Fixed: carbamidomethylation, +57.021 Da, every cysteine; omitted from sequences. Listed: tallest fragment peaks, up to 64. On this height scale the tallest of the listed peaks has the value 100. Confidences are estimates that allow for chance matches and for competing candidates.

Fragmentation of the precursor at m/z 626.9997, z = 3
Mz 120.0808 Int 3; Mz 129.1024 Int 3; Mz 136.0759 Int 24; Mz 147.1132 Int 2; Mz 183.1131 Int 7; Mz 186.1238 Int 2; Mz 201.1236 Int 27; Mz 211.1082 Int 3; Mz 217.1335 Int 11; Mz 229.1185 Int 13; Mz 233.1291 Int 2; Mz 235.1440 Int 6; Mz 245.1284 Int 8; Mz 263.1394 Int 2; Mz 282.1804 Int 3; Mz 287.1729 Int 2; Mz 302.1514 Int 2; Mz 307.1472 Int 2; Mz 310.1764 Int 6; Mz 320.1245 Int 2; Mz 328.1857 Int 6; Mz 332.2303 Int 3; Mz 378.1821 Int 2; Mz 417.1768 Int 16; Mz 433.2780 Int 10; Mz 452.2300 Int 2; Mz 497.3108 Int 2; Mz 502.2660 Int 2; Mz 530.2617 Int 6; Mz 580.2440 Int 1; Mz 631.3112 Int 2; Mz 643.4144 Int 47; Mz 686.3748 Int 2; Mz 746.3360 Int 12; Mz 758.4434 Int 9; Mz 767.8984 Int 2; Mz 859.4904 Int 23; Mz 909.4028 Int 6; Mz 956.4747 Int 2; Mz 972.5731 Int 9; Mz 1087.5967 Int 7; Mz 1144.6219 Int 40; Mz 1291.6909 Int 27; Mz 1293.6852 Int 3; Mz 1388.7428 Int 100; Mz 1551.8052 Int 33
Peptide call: EVVYPFGDITDPITGKK [near certain]
PTMs: none
Molecular formula: C87H135N19O27
Calculated mass: 1877.9775 Da
Precursor mass error: -0.1 ppm
Intensity explained: 91%
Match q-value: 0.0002
Ions assigned:
120.0808,immonium F
129.1024,y1-H2O
136.0759,immonium Y
147.1132,y1
186.1238,internal GK
201.1236,a2
211.1082,b2-H2O
217.1335,internal PF-CO
229.1185,b2
235.1440,internal VY-CO
245.1284,internal PF
263.1394,internal VY
287.1729,internal TGK
302.1514,internal PFG
310.1764,b3-H2O
320.1245,internal FGD
328.1857,b3
332.2303,y3
417.1768,internal PFGD
433.2780,y4
497.3108,internal PITGK
530.2617,internal PFGDI
631.3112,internal PFGDIT
643.4144,y6
758.4434,y7
767.8984,y14-NH3++
859.4904,y8
972.5731,y9
1087.5967,y10
1144.6219,y11
1291.6909,y12
1388.7428,y13
1551.8052,y14

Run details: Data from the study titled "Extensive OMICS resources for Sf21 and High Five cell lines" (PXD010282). Organisms in this study: Spodoptera frugiperda and Trichoplusia ni. Conditions of this sample: strain: High Five; material: cells; extract: tryptic peptides, high pH reversed-phase prefractionated; method: MaxQuant Andromeda peak list, HCD FTMS. The digestion used trypsin. Fragment m/z values are singly charged equivalents where a charge could be assigned, and as recorded otherwise.